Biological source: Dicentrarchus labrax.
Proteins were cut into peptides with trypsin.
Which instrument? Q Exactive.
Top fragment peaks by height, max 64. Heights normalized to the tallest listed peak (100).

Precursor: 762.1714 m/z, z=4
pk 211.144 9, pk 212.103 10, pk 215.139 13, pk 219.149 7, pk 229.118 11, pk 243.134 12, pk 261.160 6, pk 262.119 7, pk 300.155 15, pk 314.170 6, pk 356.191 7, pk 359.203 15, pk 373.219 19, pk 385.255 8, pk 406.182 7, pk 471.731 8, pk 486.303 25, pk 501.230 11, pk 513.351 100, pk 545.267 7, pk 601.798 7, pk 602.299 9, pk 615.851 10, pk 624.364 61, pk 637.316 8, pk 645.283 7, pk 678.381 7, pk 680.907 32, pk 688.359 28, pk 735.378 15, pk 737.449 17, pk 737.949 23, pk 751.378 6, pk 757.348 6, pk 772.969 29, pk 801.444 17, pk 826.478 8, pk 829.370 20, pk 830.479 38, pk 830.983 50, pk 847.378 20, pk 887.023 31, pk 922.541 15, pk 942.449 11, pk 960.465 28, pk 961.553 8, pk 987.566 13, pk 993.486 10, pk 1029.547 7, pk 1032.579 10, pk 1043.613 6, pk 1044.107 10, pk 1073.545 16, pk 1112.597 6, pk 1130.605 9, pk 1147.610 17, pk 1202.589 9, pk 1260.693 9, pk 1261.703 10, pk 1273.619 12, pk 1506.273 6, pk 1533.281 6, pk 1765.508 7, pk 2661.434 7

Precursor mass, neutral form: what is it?
Taking the proton mass 1.00728 off the m/z and then multiplying by 4 gives 3044.656 Da.

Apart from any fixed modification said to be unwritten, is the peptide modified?
Yes, deamidation on N4.

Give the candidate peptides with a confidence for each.
KEGN[+0.9840]ASGTTLLEALDAILPPARPTDKPLR [fairly high]

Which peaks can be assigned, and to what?
| m/z | ion |
|---|---|
| 385.255 | y3 +PLR |
| 513.351 | y4 +K |
| 826.478 | y7 +PTD |
| 624.364 | y11 2+ |
| 680.907 | y12 2+ +L |
| 737.449 | y13 2+ +I |
| 772.969 | y14 2+ +A |
| 830.479 | y15 2+ +D |
| 887.023 | y16 2+ +L |
| 922.541 | y17 2+ +A |
| 1043.613 | y19 2+ +LE |
| 501.230 | b5 |
| 645.283 | b7 +SG |
| 847.378 | b9 +TT |
| 960.465 | b10 +L |
| 1073.545 | b11 +L |
| 1202.589 | b12 +E |
| 601.798 | b12 2+ |
| 1273.619 | b13 +A |
| 637.316 | b13 2+ |
| 751.378 | b15 2+ +LD |
| 615.851 | y11-NH3 2+ |
| 829.370 | b9-H2O |
| 942.449 | b10-H2O |
| 471.731 | b10-H2O 2+ |
| 211.144 | int. LP |
| 215.139 | int. TL |
| 229.118 | int. LD |
| 243.134 | int. LE |
| 300.155 | int. ALD |
| 314.170 | int. LEA |
| 602.299 | b12 2+ M+1 |
| 737.949 | y13 2+ M+1 |
| 830.983 | y15 2+ M+1 |
| 1044.107 | y19 2+ M+1 |

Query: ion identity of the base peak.
Peak m/z 513.351 -> y4: the last 4 residues (KPLR), charge 1+.

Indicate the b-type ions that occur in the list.
b5, b7, b9, b10, b11, b12, b13 and b15.